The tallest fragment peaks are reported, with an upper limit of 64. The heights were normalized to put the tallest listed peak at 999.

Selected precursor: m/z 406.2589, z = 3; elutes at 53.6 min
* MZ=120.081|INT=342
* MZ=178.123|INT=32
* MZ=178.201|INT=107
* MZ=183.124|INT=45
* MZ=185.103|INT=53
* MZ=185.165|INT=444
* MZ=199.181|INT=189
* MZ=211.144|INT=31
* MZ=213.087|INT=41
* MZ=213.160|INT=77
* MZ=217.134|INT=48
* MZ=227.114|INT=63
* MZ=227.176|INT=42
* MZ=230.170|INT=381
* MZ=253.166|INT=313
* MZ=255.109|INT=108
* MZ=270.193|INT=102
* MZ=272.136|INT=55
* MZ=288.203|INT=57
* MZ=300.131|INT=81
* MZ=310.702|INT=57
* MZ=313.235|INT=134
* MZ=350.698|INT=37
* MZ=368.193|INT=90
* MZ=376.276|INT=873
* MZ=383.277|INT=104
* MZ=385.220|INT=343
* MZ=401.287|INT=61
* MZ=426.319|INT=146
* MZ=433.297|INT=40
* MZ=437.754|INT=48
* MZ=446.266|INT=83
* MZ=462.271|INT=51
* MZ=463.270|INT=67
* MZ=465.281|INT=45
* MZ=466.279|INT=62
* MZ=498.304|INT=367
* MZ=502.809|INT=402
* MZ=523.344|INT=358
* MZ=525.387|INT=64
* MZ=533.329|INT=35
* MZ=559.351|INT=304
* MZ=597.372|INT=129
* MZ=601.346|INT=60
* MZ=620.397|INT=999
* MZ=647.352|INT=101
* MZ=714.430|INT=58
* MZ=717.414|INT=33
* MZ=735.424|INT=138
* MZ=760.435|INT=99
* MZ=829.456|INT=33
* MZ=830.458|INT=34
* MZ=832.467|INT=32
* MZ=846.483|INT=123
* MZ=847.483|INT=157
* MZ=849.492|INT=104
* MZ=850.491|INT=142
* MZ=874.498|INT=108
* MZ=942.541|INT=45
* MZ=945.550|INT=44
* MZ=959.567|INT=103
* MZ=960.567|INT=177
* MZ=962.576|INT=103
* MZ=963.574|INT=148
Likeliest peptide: VLIRDPFK[TMT6plex]
Probability: 0.99
Other possibilities: none close
Mods: a TMT 6/10/11-plex tag on K8
Formula: C55[13C]4H98N13[15N]O13
Matched intensity: 64%
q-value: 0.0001
Species: Mus musculus
Neutral mass: 1215.755 Da
Labelled peaks: y1 +K[TMT6plex] at 376.276, y2 +F at 523.344, y3 +P at 620.397, y3^2 at 310.702, y4 +D at 735.424, y5^2 +R at 446.266, y6^2 +I at 502.809, y7^2 +L at 559.351, b2 +VL at 213.160, b5 +IRD at 597.372, y4-H2O at 717.414, y5-NH3 at 874.498, y5-NH3^2 at 437.754, a2 at 185.165, internal LI-CO at 199.181, internal DP at 213.087, internal LI at 227.176, internal IR at 270.193, internal RD at 272.136, internal LIR at 383.277, internal IRD at 385.220, internal LIRD at 498.304, F immonium at 120.081, whole tag at 230.170

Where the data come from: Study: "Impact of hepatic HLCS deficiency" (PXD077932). Taxonomy: Mus musculus. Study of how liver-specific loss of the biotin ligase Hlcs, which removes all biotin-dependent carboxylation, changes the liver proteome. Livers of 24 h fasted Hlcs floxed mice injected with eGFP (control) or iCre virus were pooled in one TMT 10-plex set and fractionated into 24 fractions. Conditions of this sample: run type: fraction series; material: liver; genotype: Hlcs floxed; time: 24 h fasted; tmt mix: eGFP-injected control and iCre-injected Hlcs liver knockout; fraction: 6. The protease used was trypsin. Instrument: Orbitrap Fusion Lumos, HCD.